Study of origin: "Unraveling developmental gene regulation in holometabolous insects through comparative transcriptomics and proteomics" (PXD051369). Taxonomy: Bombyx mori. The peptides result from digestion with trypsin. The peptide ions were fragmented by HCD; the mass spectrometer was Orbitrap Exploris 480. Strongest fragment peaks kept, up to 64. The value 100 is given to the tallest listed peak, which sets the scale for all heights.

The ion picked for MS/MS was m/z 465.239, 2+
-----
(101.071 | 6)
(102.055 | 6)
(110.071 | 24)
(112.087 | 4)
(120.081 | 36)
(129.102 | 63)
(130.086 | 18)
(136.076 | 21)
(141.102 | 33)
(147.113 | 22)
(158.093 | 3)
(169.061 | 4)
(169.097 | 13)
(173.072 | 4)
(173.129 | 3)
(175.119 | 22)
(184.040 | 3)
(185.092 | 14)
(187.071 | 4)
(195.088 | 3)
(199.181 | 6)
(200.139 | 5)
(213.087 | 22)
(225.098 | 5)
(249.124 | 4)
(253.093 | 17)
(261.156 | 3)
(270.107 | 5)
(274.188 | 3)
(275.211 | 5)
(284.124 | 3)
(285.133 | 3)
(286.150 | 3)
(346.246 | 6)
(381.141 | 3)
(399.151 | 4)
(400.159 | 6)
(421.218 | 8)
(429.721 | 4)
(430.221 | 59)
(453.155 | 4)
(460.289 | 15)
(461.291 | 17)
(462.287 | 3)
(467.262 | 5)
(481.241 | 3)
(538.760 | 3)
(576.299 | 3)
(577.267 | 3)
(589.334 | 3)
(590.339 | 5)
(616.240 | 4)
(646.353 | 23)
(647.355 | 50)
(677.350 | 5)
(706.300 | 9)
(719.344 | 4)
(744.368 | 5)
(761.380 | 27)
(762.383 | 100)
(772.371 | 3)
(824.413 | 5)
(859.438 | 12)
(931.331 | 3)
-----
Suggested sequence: APDGESVVR (confidence 99%)
Mods: none; Molecular formula: C38H64N12O15; Theoretical neutral mass: 928.4614 Da; Share of listed intensity explained: 20%; Bonds covered: 7 of 8; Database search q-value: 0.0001; Order taken from the database: S6-V7
Interpreted peaks: 141.102: a2; 761.380: y7; 646.353: y6; 175.119: y1; 460.289: y4; 169.097: b2; 102.055: immonium E; 112.087: immonium R-NH3; 429.721: y8²⁺; 589.334: y5; 158.093: y1-NH3; 274.188: y2; 284.124: b3